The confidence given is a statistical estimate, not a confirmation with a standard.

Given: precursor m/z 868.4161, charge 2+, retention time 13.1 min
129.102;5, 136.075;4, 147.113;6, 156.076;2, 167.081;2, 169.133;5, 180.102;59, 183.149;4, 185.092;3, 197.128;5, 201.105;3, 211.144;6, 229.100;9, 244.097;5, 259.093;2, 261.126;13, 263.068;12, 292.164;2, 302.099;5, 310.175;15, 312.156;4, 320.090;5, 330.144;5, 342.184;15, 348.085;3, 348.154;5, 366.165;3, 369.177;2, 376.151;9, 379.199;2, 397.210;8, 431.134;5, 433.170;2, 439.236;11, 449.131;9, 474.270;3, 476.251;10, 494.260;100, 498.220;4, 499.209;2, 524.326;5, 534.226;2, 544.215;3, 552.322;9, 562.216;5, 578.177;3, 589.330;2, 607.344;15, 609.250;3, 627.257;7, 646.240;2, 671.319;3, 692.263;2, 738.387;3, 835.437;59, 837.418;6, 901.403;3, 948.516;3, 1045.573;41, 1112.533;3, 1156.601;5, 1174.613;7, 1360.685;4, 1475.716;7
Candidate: LM[+15.9949]DGEEPLPMLPSYK (99%)
Modified residues: oxidation on M2
Formula: C77H122N16O25S2
Matched intensity: 78%
Cleavages seen: 13 of 14
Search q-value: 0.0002
Measured neutral mass: 1734.818 Da
Order not fixed by the main ion series: L1-M2
Identified fragments: 147.11 (y1); 310.18 (y2); 397.21 (y3); 494.26 (y4); 607.34 (y5); 738.39 (y6); 835.44 (y7); 948.52 (y8); 1045.57 (y9); 1174.61 (y10); 1360.69 (y12); 1475.72 (y13); 261.13 (b2); 376.15 (b3); 433.17 (b4); 562.22 (b5); 901.40 (b8); 129.10 (y1-H2O); 292.16 (y2-H2O); 379.20 (y3-H2O); 476.25 (y4-H2O); 589.33 (y5-H2O); 1156.60 (y10-H2O); 197.13 (b2-CH4SO); 312.16 (b3-CH4SO); 369.18 (b4-CH4SO); 498.22 (b5-CH4SO); 627.26 (b6-CH4SO); 348.15 (a3); 167.08 (internal PS-H2O); 183.15 (internal PL-CO); 185.09 (internal PS); 201.11 (internal PM-CO); 211.14 (internal PL); 229.10 (internal PM); 259.09 (internal EE); 263.07 (internal M[+15.9949]D); 302.10 (internal DGE); 320.09 (internal M[+15.9949]DG); 342.18 (internal LPM); 439.24 (internal PLPM); 449.13 (internal M[+15.9949]DGE); 552.32 (internal PLPML); 136.08 (immonium Y)

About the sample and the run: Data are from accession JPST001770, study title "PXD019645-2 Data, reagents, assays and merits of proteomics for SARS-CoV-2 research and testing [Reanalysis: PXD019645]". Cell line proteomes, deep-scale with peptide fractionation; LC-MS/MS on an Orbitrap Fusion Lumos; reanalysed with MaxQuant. For digestion, trypsin was used. Instrument: Orbitrap Fusion Lumos.